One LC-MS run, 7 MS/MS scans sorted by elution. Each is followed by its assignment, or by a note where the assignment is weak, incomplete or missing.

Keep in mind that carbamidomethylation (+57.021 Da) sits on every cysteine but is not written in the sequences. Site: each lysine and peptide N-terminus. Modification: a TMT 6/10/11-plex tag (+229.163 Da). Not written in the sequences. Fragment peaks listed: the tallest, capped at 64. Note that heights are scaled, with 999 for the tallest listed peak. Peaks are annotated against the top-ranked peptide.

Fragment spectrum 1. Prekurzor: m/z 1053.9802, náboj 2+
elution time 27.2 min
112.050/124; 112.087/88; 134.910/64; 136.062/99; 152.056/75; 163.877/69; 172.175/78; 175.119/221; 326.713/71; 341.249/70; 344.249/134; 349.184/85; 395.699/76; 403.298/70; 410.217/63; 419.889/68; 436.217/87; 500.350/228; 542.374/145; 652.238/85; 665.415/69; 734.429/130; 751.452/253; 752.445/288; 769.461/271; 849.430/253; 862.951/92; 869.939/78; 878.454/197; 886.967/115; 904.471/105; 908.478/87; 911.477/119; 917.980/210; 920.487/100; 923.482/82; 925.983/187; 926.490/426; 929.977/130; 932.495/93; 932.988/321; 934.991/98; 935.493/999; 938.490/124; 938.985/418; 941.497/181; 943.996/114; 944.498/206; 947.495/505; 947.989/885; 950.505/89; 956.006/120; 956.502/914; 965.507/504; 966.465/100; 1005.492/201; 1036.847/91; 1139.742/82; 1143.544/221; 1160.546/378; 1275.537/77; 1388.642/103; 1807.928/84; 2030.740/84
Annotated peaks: 175.119: y1 +R, 349.184: y3 +SS, 436.217: y4 +S, 966.465: y10, 1160.546: y12 +PP, 542.374: b2 +RR, 1143.544: y12-NH3, 849.430: b5-H3PO4, 112.087: imm(R-NH3)
Leading candidate: RRS[Phospho]AS[Phospho]PPPATSSSSSSR
Probability: 85%
Taxon: Homo sapiens

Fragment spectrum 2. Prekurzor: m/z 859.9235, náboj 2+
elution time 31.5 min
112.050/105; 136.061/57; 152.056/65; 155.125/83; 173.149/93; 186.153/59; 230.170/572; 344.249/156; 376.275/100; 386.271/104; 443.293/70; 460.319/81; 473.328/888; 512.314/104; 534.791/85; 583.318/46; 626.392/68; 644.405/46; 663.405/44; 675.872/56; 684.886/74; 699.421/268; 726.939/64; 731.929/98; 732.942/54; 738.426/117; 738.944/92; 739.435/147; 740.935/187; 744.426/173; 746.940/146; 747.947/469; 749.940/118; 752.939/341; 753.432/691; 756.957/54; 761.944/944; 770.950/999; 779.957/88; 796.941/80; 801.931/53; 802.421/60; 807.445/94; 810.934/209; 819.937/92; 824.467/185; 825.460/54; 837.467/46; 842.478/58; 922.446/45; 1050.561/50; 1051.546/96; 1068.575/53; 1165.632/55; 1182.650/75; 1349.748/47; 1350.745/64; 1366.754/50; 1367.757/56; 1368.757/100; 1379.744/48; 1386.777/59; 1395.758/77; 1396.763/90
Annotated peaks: 376.275: y1 +K, 473.328: y2 +P, 699.421: y4 +PE, 386.271: b1 +R, 443.293: b2 +G, 512.314: b3-H3PO4, 922.446: b6-H3PO4, 810.934: precursor-H3PO4^2, 230.170: cleaved tag
Leading candidate: RGS[Phospho]RSS[Phospho]PEPK
Probability: 40%
Also possible: RGS[Phospho]RS[Phospho]SPEPK, probability 40%; RGSRS[Phospho]S[Phospho]PEPK, probability 15%
Taxon: Homo sapiens

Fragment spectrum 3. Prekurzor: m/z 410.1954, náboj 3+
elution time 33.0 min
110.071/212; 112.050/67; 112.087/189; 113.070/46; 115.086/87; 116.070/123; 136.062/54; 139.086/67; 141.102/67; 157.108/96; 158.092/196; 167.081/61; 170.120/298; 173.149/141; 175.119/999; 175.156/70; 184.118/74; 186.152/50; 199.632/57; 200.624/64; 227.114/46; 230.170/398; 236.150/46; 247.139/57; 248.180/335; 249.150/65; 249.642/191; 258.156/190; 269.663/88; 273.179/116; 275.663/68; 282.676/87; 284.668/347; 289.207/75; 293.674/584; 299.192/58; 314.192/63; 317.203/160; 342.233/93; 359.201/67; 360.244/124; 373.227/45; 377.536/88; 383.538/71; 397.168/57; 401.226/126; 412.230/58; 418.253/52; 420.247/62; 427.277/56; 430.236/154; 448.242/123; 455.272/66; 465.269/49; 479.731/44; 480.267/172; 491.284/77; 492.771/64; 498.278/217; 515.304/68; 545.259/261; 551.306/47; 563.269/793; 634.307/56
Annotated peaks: 175.119: y1 +R, 418.253: y3 +SR, 515.304: y4 +P, 258.156: y4^2, 293.674: y5^2 +A, 397.168: b1 +S[Phospho], 157.108: y1-H2O, 158.092: y1-NH3, 314.192: y2-NH3, 401.226: y3-NH3, 200.624: y3-H2O^2, 498.278: y4-NH3, 249.150: y4-H2O^2, 249.642: y4-NH3^2, 284.668: y5-H2O^2, 430.236: b2-H3PO4, 545.259: b3-H3PO4, 377.536: precursor-H3PO4^3, 412.230: internal APSR, 112.087: imm(R-NH3), 230.170: cleaved tag
Leading candidate: S[Phospho]MDAPSRR
Probability: 65%
Also possible: SMDAPS[Phospho]RR, probability 35%
Taxon: Homo sapiens

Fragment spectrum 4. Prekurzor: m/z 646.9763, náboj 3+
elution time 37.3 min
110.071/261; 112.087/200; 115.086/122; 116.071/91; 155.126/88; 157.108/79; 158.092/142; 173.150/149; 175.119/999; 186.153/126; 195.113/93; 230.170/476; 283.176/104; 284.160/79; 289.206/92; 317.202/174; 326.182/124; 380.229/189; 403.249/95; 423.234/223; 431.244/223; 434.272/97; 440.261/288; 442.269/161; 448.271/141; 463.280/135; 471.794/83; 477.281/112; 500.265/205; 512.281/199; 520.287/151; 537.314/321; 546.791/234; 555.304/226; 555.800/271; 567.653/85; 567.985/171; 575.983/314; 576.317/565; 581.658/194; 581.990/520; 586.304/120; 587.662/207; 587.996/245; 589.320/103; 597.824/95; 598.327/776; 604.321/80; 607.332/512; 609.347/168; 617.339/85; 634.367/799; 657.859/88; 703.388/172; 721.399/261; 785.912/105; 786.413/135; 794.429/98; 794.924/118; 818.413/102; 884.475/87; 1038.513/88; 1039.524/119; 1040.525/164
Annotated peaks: 175.119: y1 +R, 440.261: y4 +PPA, 537.314: y5 +P, 634.367: y6 +P, 317.202: b1 +S, 431.244: b2 +N, 157.108: y1-H2O, 158.092: y1-NH3, 326.182: y3-NH3, 423.234: y4-NH3, 520.287: y5-NH3, 617.339: y6-NH3, 703.388: y7-H3PO4, 818.413: y8-H3PO4, 500.265: b3-H3PO4, 463.280: b6-H3PO4^2, 289.206: a1, 403.249: a2, 112.087: imm(R-NH3), 230.170: cleaved tag
Leading candidate: SNS[Phospho]LRRDS[Phospho]PPPPAR
Probability: 99%
Taxon: Homo sapiens

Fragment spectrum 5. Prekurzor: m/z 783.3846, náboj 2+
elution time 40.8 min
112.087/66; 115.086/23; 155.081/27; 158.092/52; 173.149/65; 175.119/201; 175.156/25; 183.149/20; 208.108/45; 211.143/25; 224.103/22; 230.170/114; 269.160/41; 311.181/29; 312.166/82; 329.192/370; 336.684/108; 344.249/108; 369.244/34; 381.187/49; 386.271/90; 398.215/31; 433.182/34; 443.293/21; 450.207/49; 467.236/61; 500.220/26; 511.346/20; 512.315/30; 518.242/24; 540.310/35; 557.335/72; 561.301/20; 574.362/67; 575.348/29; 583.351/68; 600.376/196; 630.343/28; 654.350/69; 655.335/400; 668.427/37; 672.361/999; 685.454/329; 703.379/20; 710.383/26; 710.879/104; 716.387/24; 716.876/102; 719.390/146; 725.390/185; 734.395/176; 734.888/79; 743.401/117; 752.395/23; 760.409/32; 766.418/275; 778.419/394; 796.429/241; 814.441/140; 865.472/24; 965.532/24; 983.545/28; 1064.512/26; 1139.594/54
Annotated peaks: 175.119: y1 +R, 329.192: y3 +PG, 386.271: b1 +R, 443.293: b2 +G, 557.335: b3 +N, 672.361: b4 +D, 983.545: b7 +PLT, 158.092: y1-NH3, 311.181: y3-H2O, 312.166: y3-NH3, 398.215: y4-H3PO4, 796.429: y8-H3PO4, 540.310: b3-NH3, 654.350: b4-H2O, 655.335: b4-NH3, 752.395: b5-NH3, 865.472: b6-NH3, 965.532: b7-H2O, 1139.594: b9-H3PO4, 734.395: precursor-H3PO4^2, 155.081: internal PG, 183.149: internal PL-CO, 211.143: internal PL, 112.087: imm(R-NH3), 230.170: cleaved tag
Leading candidate: RGNDPLTSS[Phospho]PGR
Probability: 98%
Taxon: Homo sapiens

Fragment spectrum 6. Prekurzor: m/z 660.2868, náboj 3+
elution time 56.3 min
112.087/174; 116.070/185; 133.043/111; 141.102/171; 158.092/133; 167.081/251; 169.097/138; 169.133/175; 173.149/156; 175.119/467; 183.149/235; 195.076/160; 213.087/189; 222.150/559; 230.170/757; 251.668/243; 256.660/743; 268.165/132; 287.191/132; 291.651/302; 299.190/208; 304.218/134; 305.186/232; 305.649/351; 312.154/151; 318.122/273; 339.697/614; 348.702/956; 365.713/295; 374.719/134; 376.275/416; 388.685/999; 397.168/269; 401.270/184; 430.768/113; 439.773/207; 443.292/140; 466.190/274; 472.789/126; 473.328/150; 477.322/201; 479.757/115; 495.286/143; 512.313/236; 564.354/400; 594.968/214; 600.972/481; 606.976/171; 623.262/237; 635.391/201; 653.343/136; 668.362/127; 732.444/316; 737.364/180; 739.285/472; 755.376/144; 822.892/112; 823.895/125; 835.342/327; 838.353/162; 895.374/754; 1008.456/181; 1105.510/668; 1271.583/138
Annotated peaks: 175.119: y1 +R, 466.190: y3 +MC, 739.285: y6 +GSE, 838.353: y7 +V, 895.374: y8 +G, 1008.456: y9 +I, 1105.510: y10 +P, 287.191: b1 +G, 443.292: b2 +R, 222.150: b2^2, 305.649: b3^2 +S[Phospho], 158.092: y1-NH3, 318.122: y2-NH3, 1271.583: y12-H3PO4, 512.313: b3-H3PO4, 256.660: b3-H3PO4^2, 305.186: b4-H3PO4^2, 388.685: b5-H3PO4^2, 268.165: internal PIG, 112.087: imm(R-NH3), 133.043: imm(C(cam)), 230.170: cleaved tag
Leading candidate: GRS[Phospho]PS[Phospho]PIGVGSEMCR
Probability: 99%
Taxon: Homo sapiens

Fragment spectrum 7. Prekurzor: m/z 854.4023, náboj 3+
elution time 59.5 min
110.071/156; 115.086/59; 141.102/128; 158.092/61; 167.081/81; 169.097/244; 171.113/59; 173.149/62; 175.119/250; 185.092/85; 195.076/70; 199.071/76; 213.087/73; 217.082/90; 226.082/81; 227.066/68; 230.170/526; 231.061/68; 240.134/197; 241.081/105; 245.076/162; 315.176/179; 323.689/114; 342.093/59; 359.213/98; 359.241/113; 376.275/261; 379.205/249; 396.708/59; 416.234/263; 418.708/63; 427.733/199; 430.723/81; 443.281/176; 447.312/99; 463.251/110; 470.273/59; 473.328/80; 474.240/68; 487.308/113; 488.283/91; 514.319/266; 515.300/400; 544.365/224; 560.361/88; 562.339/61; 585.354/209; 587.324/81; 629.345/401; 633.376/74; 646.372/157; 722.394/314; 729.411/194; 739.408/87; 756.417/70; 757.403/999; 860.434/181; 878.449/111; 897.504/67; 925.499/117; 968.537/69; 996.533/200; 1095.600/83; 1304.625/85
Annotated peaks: 175.119: y1 +R, 359.241: y3 +AL, 488.283: y4 +E, 722.394: y6 +PH, 359.213: b1 +E, 416.234: b2 +G, 515.300: b3 +V, 629.345: b4 +N, 757.403: b5 +Q, 925.499: b7 +PA, 996.533: b8 +A, 1095.600: b9 +V, 158.092: y1-NH3, 470.273: y4-H2O, 878.449: y8-H3PO4, 487.308: a3, 729.411: a5, 897.504: a7, 968.537: a8, 141.102: internal PA-CO, 169.097: internal PA, 171.113: internal AV, 217.082: internal ED-CO, 227.066: internal ED-H2O, 240.134: internal PAA, 245.076: internal ED, 110.071: imm(H), 230.170: cleaved tag
Leading candidate: EGVNQPAAVVM[Oxidation]EDSS[Phospho]PHEALR
Probability: 80%
Also possible: EGVNQPAAVVM[Oxidation]EDS[Phospho]SPHEALR, probability 15%
Taxon: Homo sapiens

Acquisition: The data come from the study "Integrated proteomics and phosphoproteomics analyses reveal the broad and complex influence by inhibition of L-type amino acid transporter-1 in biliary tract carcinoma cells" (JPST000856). The sample was sourced from Homo sapiens. Conditions of this sample: strain: HuCCT1; material: biliary tract cancer cells; extract: IMAC phosphopeptide enrichment. enzyme=trypsin. Acquisition instrument: Q Exactive.